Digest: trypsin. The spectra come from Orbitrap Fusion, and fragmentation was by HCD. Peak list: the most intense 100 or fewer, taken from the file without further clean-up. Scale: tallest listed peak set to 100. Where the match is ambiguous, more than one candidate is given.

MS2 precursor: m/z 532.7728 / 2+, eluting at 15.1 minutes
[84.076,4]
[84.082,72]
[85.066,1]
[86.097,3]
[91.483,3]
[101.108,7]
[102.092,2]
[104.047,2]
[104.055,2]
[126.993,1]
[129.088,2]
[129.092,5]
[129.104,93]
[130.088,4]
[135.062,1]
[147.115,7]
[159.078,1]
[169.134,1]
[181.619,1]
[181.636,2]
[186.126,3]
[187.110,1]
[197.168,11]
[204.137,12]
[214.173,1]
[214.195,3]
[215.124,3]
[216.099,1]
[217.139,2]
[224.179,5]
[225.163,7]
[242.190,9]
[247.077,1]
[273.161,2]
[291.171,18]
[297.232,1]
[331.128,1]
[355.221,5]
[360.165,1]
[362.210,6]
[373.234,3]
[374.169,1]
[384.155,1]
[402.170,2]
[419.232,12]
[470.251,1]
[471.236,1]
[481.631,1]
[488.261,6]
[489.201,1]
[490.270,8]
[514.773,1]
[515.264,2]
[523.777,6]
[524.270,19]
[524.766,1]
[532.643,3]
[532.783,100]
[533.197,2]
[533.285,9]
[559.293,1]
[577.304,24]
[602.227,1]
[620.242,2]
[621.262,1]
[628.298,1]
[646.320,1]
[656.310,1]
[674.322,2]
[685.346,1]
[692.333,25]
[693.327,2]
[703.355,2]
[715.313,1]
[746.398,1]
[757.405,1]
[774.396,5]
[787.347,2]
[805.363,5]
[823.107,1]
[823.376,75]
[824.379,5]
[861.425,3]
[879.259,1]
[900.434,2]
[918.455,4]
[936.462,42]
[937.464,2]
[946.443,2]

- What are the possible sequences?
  {"KLMNTEGSGK": "near certain, 99%"}

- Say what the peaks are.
  147.115 [y1]; 204.137 [y2]; 291.171 [y3]; 692.333 [y7]; 823.376 [y8]; 936.462 [y9]; 242.190 [b2]; 373.234 [b3]; 774.396 [b7]; 861.425 [b8]; 918.455 [b9]; 129.104 [y1-H2O]; 130.088 [y1-NH3]; 186.126 [y2-H2O]; 187.110 [y2-NH3]; 273.161 [y3-H2O]; 674.322 [y7-H2O]; 805.363 [y8-H2O]; 224.179 [b2-H2O]; 225.163 [b2-NH3]; 355.221 [b3-H2O]; 470.251 [b4-NH3]; 900.434 [b9-H2O]; 101.108 [a1]; 214.195 [a2]; 746.398 [a7]; 523.777 [precursor-H2O^2+]; 524.270 [precursor-NH3^2+]; 532.783 [precursor^2+]; 331.128 [int EGSG]; 402.170 [int NTEG]; 84.082 [immonium K-NH3]; 86.097 [immonium L/I]; 104.055 [immonium M]; 524.766 [precursor-NH3^2+ iso1]; 533.285 [precursor^2+ iso1]; 824.379 [y8 iso1]; 937.464 [y9 iso1]

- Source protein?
  (thale cress) hypothetical protein (AT9943_LOCUS11353, A0A7G2EJ65), residues 91 to 100.

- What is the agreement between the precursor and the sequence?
  The computed m/z is 532.7739; the error is therefore -2.0 ppm.

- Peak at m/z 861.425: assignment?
  The peak at m/z 861.425 is the ion b8, which here means the first 8 residues (KLMNTEGS), charge 1+.

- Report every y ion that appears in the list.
  y1, y2, y3, y7, y8 and y9.